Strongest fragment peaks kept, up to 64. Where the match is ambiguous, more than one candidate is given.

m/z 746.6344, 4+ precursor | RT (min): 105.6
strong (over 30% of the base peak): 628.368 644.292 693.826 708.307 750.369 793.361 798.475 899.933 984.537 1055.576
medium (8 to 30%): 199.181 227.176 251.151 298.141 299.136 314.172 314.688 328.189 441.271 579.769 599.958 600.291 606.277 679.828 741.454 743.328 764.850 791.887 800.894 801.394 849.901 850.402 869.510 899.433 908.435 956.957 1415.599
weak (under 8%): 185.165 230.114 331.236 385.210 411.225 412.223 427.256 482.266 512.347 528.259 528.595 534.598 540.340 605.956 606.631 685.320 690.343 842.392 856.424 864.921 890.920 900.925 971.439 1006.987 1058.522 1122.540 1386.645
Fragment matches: 230.114 TQ internal, 251.151 b2, 298.141 PAE internal, 314.172 AEL internal, 314.688 y6 2+, 331.236 y3, 385.210 AELA internal, 411.225 LPAE internal, 482.266 PAELA internal, 579.769 b10 2+, 605.956 b16 3+, 628.368 y6, 644.292 b11 2+, 693.826 b12 2+, 741.454 y7, 750.369 b13 2+, 791.887 b14-H2O 2+, 798.475 y8, 800.894 b14 2+, 801.394 b14 2+ 13C, 864.921 b15 2+, 869.510 y9, 899.433 b16-H2O 2+, 899.933 b16-H2O 2+ 13C, 908.435 b16 2+, 984.537 y10, 1055.576 y11, 1386.645 b12
Likeliest peptide: IHNQGNHELDEVITQSLADAGLPAELAK
Confidence: 99%
Not ruled out: none
PTMs: none; Formula: C128H207N37O45; Calculated monoisotopic mass: 2982.5047 Da; Mass error: +1.3 ppm; Explained intensity: 55%; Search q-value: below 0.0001; Protein match: Thioredoxin-like reductase Rv2466c (Rv2466c, O53193); Precursor neutral mass: 2982.508 Da; Stretches of unproven order: I1-H2, N3-D10, P23-E25, L26-K28

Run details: The sample derives from Mycobacterium tuberculosis H37Rv. The digest was prepared with trypsin. Acquired on Orbitrap Eclipse.